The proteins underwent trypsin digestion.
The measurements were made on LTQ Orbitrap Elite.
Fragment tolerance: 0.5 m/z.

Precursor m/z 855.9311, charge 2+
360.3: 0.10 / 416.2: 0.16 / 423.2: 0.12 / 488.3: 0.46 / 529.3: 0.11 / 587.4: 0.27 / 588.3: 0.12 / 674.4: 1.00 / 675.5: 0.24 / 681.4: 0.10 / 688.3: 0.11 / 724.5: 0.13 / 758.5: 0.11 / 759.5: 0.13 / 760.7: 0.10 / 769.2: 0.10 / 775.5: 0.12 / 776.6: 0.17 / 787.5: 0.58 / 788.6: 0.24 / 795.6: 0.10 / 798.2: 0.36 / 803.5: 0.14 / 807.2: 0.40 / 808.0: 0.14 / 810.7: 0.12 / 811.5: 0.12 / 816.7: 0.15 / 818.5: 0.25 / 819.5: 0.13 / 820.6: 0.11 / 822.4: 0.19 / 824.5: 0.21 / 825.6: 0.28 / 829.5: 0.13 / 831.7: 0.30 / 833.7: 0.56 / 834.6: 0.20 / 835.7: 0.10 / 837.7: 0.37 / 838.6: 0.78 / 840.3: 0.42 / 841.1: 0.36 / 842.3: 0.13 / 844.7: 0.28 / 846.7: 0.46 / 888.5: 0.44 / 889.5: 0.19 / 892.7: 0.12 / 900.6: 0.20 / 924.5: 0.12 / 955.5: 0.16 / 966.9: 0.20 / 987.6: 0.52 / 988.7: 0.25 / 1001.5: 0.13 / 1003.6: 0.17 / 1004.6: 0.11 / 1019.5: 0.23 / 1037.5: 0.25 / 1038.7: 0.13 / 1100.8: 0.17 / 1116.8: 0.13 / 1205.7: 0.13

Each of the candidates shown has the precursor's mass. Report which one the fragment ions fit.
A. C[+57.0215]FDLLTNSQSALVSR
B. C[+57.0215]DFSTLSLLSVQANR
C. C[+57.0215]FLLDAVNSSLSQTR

Chosen: B (C[+57.0215]DFSTLSLLSVQANR).

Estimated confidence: very strong, 99%
Matched peaks:
y3: 360.3
b3: 423.2
y4: 488.3
y5: 587.4
y5 isotope: 588.3
y6: 674.4
y6 isotope: 675.5
y7: 787.5
y7 isotope: 788.6
precursor-H2O++: 846.7
y8: 900.6
b8: 924.5
y9: 987.6
y9 isotope: 988.7
b9-H2O: 1019.5
b9: 1037.5
b9 isotope: 1038.7
y10: 1100.8
b11-H2O: 1205.7